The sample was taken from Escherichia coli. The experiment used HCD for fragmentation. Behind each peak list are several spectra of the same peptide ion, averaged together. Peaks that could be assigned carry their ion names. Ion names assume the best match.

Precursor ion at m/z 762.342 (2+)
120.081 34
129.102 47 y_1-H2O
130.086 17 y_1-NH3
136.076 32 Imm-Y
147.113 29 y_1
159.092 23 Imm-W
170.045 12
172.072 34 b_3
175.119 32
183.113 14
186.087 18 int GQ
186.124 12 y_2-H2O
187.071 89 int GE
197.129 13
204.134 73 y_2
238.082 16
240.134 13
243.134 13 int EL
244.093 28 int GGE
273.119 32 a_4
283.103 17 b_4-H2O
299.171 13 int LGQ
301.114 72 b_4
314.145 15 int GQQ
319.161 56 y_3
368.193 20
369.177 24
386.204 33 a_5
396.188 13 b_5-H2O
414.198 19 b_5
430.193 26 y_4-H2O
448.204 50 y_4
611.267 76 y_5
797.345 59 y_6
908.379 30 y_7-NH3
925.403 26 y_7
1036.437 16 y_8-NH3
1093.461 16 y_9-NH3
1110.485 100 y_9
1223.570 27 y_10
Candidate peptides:
* GGGELGQQWYEDGK, 0.99
PTMs: none | Intensity explained: 86% | Cleavages seen: 10 of 13 | Residues whose order the peaks leave open: G6-Q7